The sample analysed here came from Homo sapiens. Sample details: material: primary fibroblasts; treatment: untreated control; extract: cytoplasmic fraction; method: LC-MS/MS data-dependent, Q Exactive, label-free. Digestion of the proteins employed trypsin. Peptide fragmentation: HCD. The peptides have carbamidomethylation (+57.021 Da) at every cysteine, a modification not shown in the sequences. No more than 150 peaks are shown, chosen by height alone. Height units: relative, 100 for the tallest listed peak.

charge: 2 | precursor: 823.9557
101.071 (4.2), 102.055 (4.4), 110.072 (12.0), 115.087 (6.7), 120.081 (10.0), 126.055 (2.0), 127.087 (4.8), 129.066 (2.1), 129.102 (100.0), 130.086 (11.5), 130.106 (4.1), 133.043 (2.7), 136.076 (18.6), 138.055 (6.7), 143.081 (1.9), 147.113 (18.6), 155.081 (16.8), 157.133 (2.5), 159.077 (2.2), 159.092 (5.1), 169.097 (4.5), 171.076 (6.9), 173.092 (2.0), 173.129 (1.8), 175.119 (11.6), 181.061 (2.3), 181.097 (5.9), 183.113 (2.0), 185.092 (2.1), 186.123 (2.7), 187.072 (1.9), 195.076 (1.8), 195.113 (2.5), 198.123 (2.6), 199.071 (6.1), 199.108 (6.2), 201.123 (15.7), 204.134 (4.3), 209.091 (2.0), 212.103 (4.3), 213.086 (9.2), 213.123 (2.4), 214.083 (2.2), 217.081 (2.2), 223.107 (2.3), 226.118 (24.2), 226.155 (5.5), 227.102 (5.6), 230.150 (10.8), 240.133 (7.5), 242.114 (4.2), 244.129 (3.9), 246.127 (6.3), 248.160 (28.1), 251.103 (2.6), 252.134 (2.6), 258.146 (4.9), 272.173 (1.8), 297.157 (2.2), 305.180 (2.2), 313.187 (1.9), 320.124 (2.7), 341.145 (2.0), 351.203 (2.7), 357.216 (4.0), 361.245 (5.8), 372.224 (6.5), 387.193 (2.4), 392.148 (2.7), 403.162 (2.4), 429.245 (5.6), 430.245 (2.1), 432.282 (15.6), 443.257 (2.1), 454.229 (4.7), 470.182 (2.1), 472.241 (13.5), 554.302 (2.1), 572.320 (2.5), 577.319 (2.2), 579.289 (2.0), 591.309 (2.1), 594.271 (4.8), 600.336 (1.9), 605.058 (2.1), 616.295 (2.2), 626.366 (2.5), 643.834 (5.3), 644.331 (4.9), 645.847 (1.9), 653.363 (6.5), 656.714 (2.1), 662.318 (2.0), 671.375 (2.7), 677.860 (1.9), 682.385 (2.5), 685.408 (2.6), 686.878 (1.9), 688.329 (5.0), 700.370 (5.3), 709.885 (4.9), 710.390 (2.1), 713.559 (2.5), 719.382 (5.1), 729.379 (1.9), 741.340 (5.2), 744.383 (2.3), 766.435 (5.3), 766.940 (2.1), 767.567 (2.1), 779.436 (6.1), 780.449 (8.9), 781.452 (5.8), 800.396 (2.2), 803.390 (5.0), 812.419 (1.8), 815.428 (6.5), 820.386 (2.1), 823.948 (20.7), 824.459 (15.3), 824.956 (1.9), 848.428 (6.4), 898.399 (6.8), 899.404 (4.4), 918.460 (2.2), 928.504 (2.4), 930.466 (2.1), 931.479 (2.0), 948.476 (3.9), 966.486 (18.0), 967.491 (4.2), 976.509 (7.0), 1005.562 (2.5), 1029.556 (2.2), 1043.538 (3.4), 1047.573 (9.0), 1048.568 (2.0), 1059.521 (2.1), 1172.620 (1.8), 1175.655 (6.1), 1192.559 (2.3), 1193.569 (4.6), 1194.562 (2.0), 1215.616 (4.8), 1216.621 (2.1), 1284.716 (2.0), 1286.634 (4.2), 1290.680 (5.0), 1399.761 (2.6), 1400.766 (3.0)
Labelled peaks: 147.113 y1 | 248.160 y2 | 361.245 y3 | 432.282 y4 | 719.382 y7 | 848.428 y8 | 1047.573 y10 | 1175.655 y11 | 1290.680 y12 | 645.847 y12(2+) | 709.885 y13(2+) | 766.435 y14(2+) | 357.216 b3 | 472.241 b4 | 600.336 b5 | 671.375 b6 | 928.504 b8 | 1029.556 b9 | 1215.616 b11 | 1286.634 b12 | 643.834 b12(2+) | 1399.761 b13 | 700.370 b13(2+) | 129.102 y1-H2O | 130.086 y1-NH3 | 230.150 y2-H2O | 1400.766 y13-H2O | 454.229 b4-H2O | 653.363 b6-H2O | 201.123 a2 | 815.428 parent-NH3(2+) | 823.948 parent(2+) | 372.224 int(KDK) | 443.257 int(KDKA) | 102.055 imm. E | 130.106 y1-H2O isotope | 644.331 b12(2+) isotope | 710.390 y13(2+) isotope | 766.940 y14(2+) isotope | 1048.568 y10 isotope | 1216.621 b11 isotope
Ranking:
- DLKDKAKETADAITK (prob. 0.99)
Formula: C70H123N19O26; Monoisotopic mass: 1645.8887 Da; Mass error: +5.0 ppm; Precursor neutral mass: 1645.897 Da; Residues the ladder does not order: A10-D11